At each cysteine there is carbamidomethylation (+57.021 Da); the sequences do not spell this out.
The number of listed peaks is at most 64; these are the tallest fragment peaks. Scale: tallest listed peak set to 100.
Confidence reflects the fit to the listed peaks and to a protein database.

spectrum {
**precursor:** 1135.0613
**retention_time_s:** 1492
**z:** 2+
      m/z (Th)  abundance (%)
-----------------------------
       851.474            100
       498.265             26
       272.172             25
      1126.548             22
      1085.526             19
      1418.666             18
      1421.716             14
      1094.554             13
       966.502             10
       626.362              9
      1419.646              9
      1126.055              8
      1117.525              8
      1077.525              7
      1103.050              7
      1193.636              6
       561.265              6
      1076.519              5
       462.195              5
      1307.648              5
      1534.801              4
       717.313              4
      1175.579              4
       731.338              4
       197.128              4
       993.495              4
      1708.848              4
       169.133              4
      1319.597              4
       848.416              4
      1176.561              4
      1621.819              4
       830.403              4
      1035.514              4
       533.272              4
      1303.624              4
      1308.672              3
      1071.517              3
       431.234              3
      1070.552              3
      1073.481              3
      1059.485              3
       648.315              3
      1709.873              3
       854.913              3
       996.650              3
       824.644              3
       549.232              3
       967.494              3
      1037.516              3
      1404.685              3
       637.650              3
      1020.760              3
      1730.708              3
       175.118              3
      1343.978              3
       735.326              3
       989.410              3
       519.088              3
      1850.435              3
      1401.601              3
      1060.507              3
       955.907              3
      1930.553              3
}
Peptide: VPSGGYSSINNVQDPQKPEPR
Confidence in the match: 99%
Precursor error: -2.4 ppm | Order not shown by the fragments: G4-Y6, P15-Q16, P18-E19
Interpreted peaks: 175.118 -> y1 +R, 272.172 -> y2 +P, 498.265 -> y4 +PE, 626.362 -> y5 +K, 851.474 -> y7 +PQ, 966.502 -> y8 +D, 1094.554 -> y9 +Q, 1193.636 -> y10 +V, 1307.648 -> y11 +N, 1421.716 -> y12 +N, 1534.801 -> y13 +I, 1621.819 -> y14 +S, 1708.848 -> y15 +S, 993.495 -> y18(2+) +GGY, 1085.526 -> y20(2+) +PS, 197.128 -> b2 +VP, 561.265 -> b6, 735.326 -> b8 +SS, 848.416 -> b9 +I, 1076.519 -> b11 +NN, 1175.579 -> b12 +V, 1303.624 -> b13 +Q, 1418.666 -> b14 +D, 1077.525 -> y9-NH3, 1404.685 -> y12-NH3, 717.313 -> b8-H2O, 830.403 -> b9-H2O, 1059.485 -> b11-NH3, 1401.601 -> b14-NH3, 169.133 -> a2, 533.272 -> a6, 1126.055 -> prec-H2O(2+), 1126.548 -> prec-NH3(2+), 462.195 -> int(PSGGY), 549.232 -> int(PSGGYS)

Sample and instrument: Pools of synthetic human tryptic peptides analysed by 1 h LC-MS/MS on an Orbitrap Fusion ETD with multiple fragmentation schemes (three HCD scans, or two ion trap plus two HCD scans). Conditions of this sample: run type: standard. Tandem mass spectra were obtained by HCD. Sample: chemically synthesised peptides.